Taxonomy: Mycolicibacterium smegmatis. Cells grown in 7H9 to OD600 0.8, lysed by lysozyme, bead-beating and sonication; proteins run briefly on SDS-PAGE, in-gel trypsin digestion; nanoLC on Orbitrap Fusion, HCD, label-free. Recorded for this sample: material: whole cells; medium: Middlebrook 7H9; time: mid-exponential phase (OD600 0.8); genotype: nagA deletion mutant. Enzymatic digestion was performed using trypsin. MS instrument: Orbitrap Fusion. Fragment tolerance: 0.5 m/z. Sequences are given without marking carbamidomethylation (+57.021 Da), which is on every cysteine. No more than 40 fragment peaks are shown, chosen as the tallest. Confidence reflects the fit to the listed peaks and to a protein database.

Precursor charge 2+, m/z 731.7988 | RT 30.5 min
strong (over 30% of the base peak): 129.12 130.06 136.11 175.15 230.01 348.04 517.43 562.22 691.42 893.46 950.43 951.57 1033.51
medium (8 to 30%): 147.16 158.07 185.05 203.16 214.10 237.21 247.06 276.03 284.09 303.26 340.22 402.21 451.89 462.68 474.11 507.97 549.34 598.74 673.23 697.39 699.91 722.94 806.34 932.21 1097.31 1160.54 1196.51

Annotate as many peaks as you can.
136.11  Y immonium
950.43  y9
175.15  y1 or a2
951.57  y9 iso1
691.42  y6
893.46  y8
348.04  b3-H2O
562.22  y5
722.94  precursor-H2O++
203.16  b2
1097.31  y10
158.07  y1-NH3
806.34  y7
185.05  b2-H2O
549.34  y10++

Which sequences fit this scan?
TTYM(ox)GSDEGGWSR
Conf.: 99%

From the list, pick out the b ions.
b2.

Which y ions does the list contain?
y5, y6, y7, y8, y9 and y10.